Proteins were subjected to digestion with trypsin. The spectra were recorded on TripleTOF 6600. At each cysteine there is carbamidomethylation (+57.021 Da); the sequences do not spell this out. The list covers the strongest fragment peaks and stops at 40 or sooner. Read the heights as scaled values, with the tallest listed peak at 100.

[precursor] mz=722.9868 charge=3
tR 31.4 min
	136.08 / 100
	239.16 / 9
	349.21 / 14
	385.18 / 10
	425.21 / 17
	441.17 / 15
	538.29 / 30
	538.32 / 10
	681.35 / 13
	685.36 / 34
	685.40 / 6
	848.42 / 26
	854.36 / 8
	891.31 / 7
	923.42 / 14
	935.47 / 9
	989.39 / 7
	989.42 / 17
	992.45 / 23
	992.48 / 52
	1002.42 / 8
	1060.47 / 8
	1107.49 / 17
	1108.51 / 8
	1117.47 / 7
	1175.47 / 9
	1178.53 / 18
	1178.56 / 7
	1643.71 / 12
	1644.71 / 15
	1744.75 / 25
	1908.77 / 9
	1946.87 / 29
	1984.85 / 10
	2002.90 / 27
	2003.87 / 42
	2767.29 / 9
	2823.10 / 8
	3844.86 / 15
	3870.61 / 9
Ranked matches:
1. YGTTTSQLDADGSYFLYSR plus a sodium ion in place of a proton (+21.982 Da), site not determined	fairly confident
Ions assigned: 136.08 (imm. Y); 425.21 (y3); 538.29 (y4); 685.36 (y5); 848.42 (y6); 923.42 (y16(2+)); 935.47 (y7); 989.42 (b9); 992.48 (y8); 1060.47 (b10); 1107.49 (y9); 1175.47 (b11); 1178.56 (y10); 1643.71 (y14); 1644.71 (y14 iso1); 1744.75 (y15); 1946.87 (y17); 2003.87 (y18)